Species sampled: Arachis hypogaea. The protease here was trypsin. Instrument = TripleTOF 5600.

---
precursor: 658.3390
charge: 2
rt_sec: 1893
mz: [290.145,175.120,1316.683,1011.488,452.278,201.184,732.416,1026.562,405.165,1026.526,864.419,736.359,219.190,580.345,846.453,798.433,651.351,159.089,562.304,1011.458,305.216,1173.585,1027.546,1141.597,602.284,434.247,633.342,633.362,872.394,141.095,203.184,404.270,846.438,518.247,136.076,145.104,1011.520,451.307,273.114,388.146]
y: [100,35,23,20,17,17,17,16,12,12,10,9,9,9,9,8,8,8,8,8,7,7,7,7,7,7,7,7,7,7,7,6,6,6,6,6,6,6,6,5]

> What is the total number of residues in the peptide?
The peptide has 8 residues.

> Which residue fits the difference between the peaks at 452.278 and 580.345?
Taking the difference yields 128.067, in agreement with glutamine (Q), residue mass 128.059.

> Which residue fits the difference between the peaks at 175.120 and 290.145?
A difference of 115.025 is observed; it matches aspartate (D), residue mass 115.027.

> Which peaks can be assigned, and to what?
| m/z | ion |
|---|---|
| 175.120 | y1 |
| 290.145 | y2 |
| 405.165 | y3 |
| 518.247 | y4 |
| 736.359 | y6 |
| 864.419 | y7 |
| 452.278 | b1 |
| 580.345 | b2 |
| 798.433 | b4 |
| 1026.562 | b6 |
| 1141.597 | b7 |
| 273.114 | y2-NH3 |
| 388.146 | y3-NH3 |
| 633.362 | b3-H2O |

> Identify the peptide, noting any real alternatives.
* (itraq8)-FQAFLN(deam)DR (firm, 99%)